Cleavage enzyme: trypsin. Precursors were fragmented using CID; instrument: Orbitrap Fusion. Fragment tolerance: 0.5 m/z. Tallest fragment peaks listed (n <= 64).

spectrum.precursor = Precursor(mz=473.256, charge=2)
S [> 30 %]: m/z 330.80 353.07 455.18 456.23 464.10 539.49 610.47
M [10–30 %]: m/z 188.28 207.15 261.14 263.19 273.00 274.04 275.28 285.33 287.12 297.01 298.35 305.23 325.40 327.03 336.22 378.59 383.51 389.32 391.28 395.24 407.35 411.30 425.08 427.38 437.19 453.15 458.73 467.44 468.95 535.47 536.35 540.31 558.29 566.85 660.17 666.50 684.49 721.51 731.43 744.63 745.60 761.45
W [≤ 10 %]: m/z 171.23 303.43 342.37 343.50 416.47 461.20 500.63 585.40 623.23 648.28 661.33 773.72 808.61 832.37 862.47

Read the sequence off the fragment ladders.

The precursor at m/z 473.256, charge 2+, has a neutral mass of 944.497 Da.

y series, read from the C-terminus, starting from water plus a proton (19.018):
y 298.35: +279.33 = a gap, not read here
y 411.30: +112.95 = L/I
y 539.49: +128.19 = K/Q
y 610.47: +70.98 = A
y 773.72: +163.25 = Y
Gap from the last y ion to MH+: 171.78 = a gap (could be A + T, or D + G, in either order)

b ladder (N-terminus first), start = proton (1.007):
b 336.22: +335.21 = a gap, not read here
b 407.35: +71.13 = A
b 761.45: +354.10 = a gap, not read here
Delta mass, final b ion to full peptide (MH+ minus water): 166.04 = a gap, not read here

Given the precursor mass, the b ion at 761.45 and the y ion at 298.35 break bonds that are 113.29 apart: L/I

Reading, N- to C-terminus: [171.78 Da]YA(K/Q)LL[166.04 Da] (unresolved stretches are given as masses). Leu and Ile weigh the same, so both are written L.

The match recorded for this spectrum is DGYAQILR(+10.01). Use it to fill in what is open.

DG weighs 172.048, for the gap of 171.78.
R(+10.01) weighs 166.109, for the gap of 166.04.
The whole peptide comes to 944.495 Da, against 944.497 measured.

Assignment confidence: 99%
Fragment assignments:
298.35: y2
336.22: b3
407.35: b4
411.30: y3
464.10: p-H2O^2
539.49: y4
540.31: y4 M+1
610.47: y5
761.45: b7
773.72: y6